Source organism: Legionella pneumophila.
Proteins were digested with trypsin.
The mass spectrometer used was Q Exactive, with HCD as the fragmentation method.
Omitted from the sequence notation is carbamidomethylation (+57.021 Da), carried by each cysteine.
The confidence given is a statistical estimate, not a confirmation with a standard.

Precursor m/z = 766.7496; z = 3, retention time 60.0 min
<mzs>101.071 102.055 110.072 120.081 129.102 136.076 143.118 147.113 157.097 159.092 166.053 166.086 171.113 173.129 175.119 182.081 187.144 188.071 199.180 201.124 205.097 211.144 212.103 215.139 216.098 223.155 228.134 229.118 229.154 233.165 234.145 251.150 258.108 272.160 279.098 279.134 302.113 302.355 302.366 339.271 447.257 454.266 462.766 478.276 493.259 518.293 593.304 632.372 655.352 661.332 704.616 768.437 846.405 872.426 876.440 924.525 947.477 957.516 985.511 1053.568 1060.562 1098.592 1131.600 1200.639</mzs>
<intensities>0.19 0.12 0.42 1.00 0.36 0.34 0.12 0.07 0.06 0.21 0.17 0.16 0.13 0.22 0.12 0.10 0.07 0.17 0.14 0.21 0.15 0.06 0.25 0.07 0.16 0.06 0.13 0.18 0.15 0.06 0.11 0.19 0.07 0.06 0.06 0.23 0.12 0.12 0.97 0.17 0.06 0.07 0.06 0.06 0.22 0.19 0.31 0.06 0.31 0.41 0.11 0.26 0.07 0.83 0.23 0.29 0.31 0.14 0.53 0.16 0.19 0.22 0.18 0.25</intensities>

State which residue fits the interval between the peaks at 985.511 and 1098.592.
Observed 113.081, residue mass 113.084, matched to leucine or isoleucine (L/I).

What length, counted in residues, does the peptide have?
Its length is 20 residues.

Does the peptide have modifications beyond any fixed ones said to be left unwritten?
Negative.

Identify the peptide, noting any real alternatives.
RVEEFPNILFEGVIHAVNSK
Match confidence: confident, 99%
Not ruled out: nothing close

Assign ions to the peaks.
- y1, 147.113
- y2, 234.145
- y4, 447.257
- y5, 518.293
- y6, 655.352
- y7, 768.437
- y9, 924.525
- y9 2+, 462.766
- y10, 1053.568
- y11, 1200.639
- y17 2+, 957.516
- b5, 661.332
- b7, 872.426
- b8, 985.511
- b8 2+, 493.259
- b9, 1098.592
- y1-H2O, 129.102
- y3-NH3 2+, 166.086
- b2-NH3 2+, 120.081
- AV-CO internal, 143.118
- GV internal, 157.097
- AV internal, 171.113
- VE-CO internal, 201.124
- PN internal, 212.103
- IH-CO internal, 223.155
- NI internal, 228.134
- VE internal, 229.118
- IH internal, 251.150
- E immonium, 102.055
- H immonium, 110.072

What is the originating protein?
Efflux RND transporter periplasmic adaptor subunit (O6C86_09745, A0A2S6FAU6), residues 224 to 243 (not unique: other genes encoding it, 3).

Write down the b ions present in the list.
b5, b7, b8 and b9.